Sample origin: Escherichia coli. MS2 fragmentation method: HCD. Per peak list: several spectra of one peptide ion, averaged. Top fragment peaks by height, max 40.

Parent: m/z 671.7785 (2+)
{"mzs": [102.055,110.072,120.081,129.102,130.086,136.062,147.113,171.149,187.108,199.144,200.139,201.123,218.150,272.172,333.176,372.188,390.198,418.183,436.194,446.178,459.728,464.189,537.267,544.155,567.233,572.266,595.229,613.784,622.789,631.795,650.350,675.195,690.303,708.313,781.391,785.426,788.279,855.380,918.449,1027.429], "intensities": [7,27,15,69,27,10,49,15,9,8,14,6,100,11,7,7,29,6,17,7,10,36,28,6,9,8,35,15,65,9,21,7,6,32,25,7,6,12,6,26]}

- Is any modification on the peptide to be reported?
  The answer is yes: phosphorylation on T3.

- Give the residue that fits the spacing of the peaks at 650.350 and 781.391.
  The residue matching the gap of 131.041 is methionine (M), residue mass 131.040.

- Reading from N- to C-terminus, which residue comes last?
  Residue: lysine (K).

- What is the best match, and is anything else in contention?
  {"ENT[Phospho]HMLFGDAK": "99%"}

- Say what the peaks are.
  102.055 → a1+
110.072 → imm H
120.081 → imm F
129.102 → y1-H2O+
130.086 → y1-NH3+
147.113 → y1+
200.139 → y2-H2O+
201.123 → y2-NH3+
218.150 → y2+
333.176 → y3+
372.188 → y4-H2O+
390.198 → y4+
459.728 → y8++
464.189 → b4-H3PO4+
537.267 → y5+
544.155 → b4-H2O+
595.229 → b5-H3PO4+
622.789 → p-H3PO4++
650.350 → y6+
675.195 → b5-H2O+
708.313 → b6-H3PO4+
781.391 → y7+
788.279 → b6-H2O+
855.380 → b7-H3PO4+
918.449 → y8+
1027.429 → b9-H3PO4+

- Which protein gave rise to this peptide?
  NAD(P) transhydrogenase subunit beta (pntB, P0AB67), residues 442 to 452.

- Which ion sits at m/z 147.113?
  Identity of m/z 147.113: y1+ - the last residue (K), charge 1+.

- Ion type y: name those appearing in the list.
  y1, y2, y3, y4, y5, y6, y7 and y8.